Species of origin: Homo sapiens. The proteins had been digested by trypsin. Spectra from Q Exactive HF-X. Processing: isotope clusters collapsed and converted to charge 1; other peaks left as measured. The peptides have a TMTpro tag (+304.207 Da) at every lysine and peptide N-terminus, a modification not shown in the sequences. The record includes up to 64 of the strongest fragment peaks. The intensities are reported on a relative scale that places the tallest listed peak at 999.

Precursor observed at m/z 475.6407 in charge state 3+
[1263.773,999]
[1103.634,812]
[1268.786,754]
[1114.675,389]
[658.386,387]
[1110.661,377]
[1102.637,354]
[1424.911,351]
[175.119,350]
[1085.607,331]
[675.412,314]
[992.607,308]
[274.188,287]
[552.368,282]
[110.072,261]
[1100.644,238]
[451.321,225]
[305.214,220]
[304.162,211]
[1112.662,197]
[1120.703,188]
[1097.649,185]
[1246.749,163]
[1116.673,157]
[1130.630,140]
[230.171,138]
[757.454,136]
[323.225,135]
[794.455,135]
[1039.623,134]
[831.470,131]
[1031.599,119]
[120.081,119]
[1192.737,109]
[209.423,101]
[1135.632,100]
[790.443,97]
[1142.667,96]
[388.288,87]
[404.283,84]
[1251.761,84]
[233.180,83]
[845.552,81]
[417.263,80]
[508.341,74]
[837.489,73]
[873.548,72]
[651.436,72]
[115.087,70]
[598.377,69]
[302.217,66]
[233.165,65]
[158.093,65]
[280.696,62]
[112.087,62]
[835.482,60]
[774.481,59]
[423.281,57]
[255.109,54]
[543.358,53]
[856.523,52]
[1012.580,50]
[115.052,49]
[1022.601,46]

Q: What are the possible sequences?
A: VRDVVTK
Estimated confidence: 99%

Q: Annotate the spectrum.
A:
112.087,imm R-17
280.696,b2^2
305.214,intact tag
404.283,b1
451.321,y1
543.358,b2-17
552.368,y2
651.436,y3
658.386,b3-17
675.412,b3
757.454,b4-17
774.481,b4
845.552,a5
856.523,b5-17
873.548,b5
1424.911,p